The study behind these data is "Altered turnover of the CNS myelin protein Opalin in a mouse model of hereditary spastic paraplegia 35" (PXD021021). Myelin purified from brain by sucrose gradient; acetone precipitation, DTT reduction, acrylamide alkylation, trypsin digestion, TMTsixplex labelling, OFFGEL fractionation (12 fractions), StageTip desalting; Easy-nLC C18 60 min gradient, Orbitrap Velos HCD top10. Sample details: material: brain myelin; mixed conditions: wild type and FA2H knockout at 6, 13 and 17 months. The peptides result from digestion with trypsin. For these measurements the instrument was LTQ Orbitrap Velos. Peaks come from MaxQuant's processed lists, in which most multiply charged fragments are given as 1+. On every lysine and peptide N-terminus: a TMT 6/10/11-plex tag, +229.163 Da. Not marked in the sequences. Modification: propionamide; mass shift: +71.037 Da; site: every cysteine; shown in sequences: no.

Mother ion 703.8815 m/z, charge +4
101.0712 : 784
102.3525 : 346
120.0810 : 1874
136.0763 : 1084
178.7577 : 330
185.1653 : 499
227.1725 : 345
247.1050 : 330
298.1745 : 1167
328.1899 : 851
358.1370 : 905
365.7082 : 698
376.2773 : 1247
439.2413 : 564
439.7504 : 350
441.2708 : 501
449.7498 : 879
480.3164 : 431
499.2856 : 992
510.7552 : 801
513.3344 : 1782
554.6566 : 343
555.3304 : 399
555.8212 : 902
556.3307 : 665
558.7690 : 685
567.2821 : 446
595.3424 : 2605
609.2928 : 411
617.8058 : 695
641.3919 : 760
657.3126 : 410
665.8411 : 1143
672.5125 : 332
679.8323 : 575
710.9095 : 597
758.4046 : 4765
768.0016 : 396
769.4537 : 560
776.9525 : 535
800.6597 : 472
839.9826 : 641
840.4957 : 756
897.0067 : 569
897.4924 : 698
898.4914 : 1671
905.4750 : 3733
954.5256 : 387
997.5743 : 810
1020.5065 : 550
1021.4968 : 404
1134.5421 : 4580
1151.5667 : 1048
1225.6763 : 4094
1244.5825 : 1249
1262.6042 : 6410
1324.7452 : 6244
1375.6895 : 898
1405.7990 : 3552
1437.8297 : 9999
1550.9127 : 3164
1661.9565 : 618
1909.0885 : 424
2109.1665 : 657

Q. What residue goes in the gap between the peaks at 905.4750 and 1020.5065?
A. The separation is 115.0315, consistent with asparagine (N) with deamidation at residue mass 115.0269.

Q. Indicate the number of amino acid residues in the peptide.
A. The peptide has 19 residues.

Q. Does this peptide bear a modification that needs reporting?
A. Yes; deamidation on N6.

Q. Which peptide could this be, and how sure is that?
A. HIDYFN(+0.98)NQIIVDLVEQQHK, probability 95%

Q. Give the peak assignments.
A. 1437.8297 y10; 1262.6042 b8; 1324.7452 y9; 758.4046 b4; 1134.5421 b7; 1225.6763 y8; 905.4750 b5; 1550.9127 y11; 595.3424 b3; 120.0810 immonium F; 513.3344 y2; 898.4914 y5; 1244.5825 b8-H2O; 376.2773 y1; 298.1745 b3^2+; 136.0763 immonium Y; 499.2856 y6^2+; 358.1370 int. N(+0.98)NQ; 1375.6895 b9; 449.7498 y5^2+; 328.1899 int. IVD; 997.5743 y6; 510.7552 b6^2+; 101.0712 immonium Q; 641.3919 y3; 558.7690 b7-H2O^2+; 839.9826 y12^2+; 1661.9565 y12-NH3; 710.9095 y10-NH3^2+; 679.8323 b9-NH3^2+; 897.0067 y13^2+; 769.4537 y4; 1020.5065 b6; 441.2708 int. IIVD; 480.3164 b2; 954.5256 y14^2+

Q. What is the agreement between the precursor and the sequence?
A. Against the calculated m/z of 703.8813, the error is +0.3 ppm.